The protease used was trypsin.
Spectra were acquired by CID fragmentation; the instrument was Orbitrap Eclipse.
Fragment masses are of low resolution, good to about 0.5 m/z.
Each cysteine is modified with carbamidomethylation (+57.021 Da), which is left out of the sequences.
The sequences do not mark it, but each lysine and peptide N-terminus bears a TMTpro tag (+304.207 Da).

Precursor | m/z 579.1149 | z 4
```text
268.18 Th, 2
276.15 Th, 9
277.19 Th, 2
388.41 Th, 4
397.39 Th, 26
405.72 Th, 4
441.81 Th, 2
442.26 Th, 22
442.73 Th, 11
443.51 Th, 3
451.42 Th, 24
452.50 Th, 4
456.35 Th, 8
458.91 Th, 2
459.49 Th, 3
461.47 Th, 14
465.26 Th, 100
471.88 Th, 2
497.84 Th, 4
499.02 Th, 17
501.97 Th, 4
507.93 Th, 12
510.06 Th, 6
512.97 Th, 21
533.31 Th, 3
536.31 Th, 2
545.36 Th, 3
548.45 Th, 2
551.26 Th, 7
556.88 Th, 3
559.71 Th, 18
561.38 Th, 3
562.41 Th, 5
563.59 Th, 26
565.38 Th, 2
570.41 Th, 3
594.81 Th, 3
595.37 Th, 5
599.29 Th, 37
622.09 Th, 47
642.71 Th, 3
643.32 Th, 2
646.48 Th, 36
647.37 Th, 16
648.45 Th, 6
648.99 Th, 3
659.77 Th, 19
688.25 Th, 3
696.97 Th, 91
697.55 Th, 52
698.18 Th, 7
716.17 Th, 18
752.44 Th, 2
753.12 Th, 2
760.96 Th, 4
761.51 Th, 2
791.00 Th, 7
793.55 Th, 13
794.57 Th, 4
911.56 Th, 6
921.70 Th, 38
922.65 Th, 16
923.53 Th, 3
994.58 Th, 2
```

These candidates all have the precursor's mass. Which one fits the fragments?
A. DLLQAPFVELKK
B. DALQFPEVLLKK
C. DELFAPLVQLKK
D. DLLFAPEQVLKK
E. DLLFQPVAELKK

The answer is DLLFQPVAELKK, option E. Counting the matched b and y ions gives 8 for A, 4 for B, 7 for C, 11 for D and 16 for E.

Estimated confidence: 99%
Peak identities:
- 397.39: b4^2
- 442.26: y2^2
- 451.42: y1
- 452.50: y1 M+1
- 461.47: b5^2
- 465.26: y7^3
- 499.02: y3^2
- 507.93: y8^3
- 510.06: b6^2
- 533.31: b2
- 559.71: b7^2
- 563.59: y4^2
- 599.29: y5^2
- 646.48: b3
- 647.37: b3 M+1
- 659.77: b9^2
- 696.97: y7^2
- 716.17: b10^2
- 760.96: y8^2
- 793.55: b4
- 794.57: b4 M+1
- 921.70: b5
- 922.65: b5 M+1